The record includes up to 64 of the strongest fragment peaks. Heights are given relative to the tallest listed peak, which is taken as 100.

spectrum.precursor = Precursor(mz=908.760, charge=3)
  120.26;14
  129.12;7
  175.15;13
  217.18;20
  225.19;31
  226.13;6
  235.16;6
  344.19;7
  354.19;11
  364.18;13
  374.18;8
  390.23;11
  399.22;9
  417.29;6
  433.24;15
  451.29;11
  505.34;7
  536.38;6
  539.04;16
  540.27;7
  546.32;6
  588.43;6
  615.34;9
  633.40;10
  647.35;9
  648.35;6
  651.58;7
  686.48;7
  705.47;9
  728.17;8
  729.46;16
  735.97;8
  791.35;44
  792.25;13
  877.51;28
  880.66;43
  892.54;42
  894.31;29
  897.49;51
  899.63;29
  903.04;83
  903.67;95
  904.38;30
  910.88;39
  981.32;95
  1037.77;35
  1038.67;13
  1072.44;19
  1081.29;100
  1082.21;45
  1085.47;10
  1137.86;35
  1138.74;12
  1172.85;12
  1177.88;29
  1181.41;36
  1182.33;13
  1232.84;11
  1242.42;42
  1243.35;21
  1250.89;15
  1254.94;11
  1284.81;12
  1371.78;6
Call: TDFSLSISNSSDVSAKDKHAEDNEK (near certain)
Modifications: none; Theoretical neutral mass: 2723.2522 Da; Matched intensity: 43%; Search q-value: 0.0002; Organism: Homo sapiens; Order not fixed by the main ion series: T1-D2, S8-N9, S10-D12, A15-K16, D17-H19, A20-E21, N23-K25
Peak identities:
y3	390.23
y4	505.34
y6	705.47
y9	1085.47
y11	1284.81
y12	1371.78
y12^2+	686.48
y13^2+	735.97
y16^2+	880.66
y18^2+	981.32
y19^2+	1037.77
y20^2+	1081.29
y21^2+	1137.86
y22^2+	1181.41
y23^2+	1254.94
b2	217.18
b3	364.18
b4	451.29
y1-18	129.12
b4-18	433.24
b5-18	546.32
b6-18	633.40
a5	536.38
p-18^3+	903.04
imm(F)	120.26

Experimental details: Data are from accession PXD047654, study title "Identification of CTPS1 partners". The sample is from Homo sapiens. Peptides were generated by digestion with trypsin. The mass spectrometer used was Orbitrap Fusion, with HCD as the fragmentation method. Fragment m/z values are accurate only to about 0.5.